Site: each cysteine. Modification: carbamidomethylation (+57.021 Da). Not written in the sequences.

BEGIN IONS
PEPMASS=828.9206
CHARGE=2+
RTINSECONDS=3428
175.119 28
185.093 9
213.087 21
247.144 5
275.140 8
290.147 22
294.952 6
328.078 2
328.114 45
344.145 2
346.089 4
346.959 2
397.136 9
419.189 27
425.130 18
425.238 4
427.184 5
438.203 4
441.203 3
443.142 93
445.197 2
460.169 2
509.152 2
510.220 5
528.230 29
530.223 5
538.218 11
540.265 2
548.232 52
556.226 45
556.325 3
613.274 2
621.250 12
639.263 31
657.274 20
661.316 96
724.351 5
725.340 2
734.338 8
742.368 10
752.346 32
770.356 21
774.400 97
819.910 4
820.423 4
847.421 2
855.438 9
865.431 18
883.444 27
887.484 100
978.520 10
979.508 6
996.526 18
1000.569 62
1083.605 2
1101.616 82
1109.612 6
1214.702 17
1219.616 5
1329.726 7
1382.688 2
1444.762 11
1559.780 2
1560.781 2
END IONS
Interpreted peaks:
y1 +R 175.119
y2 +D 290.147
y3 +E 419.189
y4 +E 548.232
y5 +L 661.316
y6 +I 774.400
y7 +L 887.484
y8 +L 1000.569
y9 +T 1101.616
y10 +L 1214.702
y11 +D 1329.726
y12 +D 1444.762
y13 +D 1559.780
b2 +PD 213.087
b3 +D 328.114
b4 +D 443.142
b5 +L 556.226
b6 +T 657.274
b7 +L 770.356
b8 +L 883.444
b9 +I 996.526
b10 +L 1109.612
y4-H2O 530.223
y9-H2O 1083.605
b4-H2O 425.130
b5-H2O 538.218
b6-H2O 639.263
b7-H2O 752.346
b8-H2O 865.431
b9-H2O 978.520
a2 185.093
a5 528.230
a7 742.368
p-H2O++ 819.910
int(DDL) 344.145
int(DDD) 346.089
int(DDLT) 445.197
y13 isotope 1560.781
Candidate: PDDDLTLLILEEDR, confident, 99%
Elemental formula: C71H117N17O28
Error: +0.8 ppm
Backbone bonds with an ion: 13 of 13
Protein match: Telomerase-binding protein EST1A (SMG6, Q86US8)
Protein's organism: Homo sapiens
Observed mass: 1655.827 Da
Residues the ladder does not order: none

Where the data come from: This sample is of Homo sapiens origin. Fragmentation technique: HCD.